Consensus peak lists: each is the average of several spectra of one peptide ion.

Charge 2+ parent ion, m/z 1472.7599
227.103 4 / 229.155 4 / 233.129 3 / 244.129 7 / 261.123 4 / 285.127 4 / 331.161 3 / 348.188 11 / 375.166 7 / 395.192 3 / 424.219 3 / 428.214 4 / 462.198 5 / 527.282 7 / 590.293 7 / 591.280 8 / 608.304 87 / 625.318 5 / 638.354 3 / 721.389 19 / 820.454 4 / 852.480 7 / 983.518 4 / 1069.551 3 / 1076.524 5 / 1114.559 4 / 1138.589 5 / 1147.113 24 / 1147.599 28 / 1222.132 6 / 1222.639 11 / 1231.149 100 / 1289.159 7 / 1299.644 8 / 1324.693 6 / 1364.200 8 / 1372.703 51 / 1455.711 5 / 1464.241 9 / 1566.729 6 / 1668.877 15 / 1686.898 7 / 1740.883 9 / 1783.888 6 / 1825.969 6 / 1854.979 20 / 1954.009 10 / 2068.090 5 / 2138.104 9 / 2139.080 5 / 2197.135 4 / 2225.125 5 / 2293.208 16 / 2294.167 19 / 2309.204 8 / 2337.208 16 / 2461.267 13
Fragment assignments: y22²⁺ = 1231.149, y5 = 608.304, y25²⁺ = 1372.703, y20²⁺ 13C = 1147.599, y20²⁺ = 1147.113, y6 = 721.389, b22 = 2337.208, y20 = 2293.208, y14 = 1668.877, y22 = 2461.267, y22-NH3²⁺ = 1222.639, y3 = 348.188, y17 = 1954.009, parent-NH3²⁺ = 1464.241, y5-NH3 = 591.280, y25-NH3²⁺ = 1364.200, a22 = 2309.204, int. PYN = 375.166, y5-H2O = 590.293, y11 = 1324.693, y15 = 1783.888, y22-H2O²⁺ = 1222.132, int. PYNS = 462.198, int. PELGLD = 625.318, y20-NH3²⁺ = 1138.589, int. PE = 227.103, int. PY = 261.123, y8 = 983.518, y7 = 820.454, y9 = 1114.559, y3-NH3 = 331.161, int. PY-CO = 233.129, int. PAPE = 395.192
Top candidate: SIPADPAPELGLDTSRPIMYVLPYNSK
Reliability: 0.99
Formula: C133H210N32O41S
Bond coverage: 13 of 26

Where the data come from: Source organism: Escherichia coli. MS2 fragmentation method: HCD.